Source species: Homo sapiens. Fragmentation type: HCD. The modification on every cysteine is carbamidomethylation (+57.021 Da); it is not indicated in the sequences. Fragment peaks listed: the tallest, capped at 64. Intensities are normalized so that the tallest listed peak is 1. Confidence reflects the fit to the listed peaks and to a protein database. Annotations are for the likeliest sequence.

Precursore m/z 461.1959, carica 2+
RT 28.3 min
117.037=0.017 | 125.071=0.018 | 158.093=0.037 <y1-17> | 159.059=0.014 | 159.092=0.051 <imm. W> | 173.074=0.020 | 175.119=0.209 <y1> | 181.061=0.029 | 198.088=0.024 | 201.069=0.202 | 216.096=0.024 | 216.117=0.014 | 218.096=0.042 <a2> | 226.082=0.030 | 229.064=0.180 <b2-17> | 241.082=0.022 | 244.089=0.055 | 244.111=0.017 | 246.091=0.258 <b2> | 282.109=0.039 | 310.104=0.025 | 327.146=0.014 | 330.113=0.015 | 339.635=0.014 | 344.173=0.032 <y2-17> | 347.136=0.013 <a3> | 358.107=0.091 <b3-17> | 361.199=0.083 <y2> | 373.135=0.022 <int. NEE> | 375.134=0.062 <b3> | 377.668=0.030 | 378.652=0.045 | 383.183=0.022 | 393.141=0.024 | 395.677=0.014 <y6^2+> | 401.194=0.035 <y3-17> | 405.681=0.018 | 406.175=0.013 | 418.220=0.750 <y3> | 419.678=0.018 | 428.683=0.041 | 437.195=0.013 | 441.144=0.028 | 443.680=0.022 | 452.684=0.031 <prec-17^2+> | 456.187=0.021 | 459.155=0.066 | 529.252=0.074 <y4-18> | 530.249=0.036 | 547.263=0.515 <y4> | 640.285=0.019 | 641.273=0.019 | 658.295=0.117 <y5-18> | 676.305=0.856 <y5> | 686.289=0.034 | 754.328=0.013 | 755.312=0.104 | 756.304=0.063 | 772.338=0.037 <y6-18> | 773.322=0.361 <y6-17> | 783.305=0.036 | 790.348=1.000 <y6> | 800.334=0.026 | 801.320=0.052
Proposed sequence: MNEEGWR - confident, 99%
Modified residues: none
Taxon: Homo sapiens
Neutral mass: 920.377 Da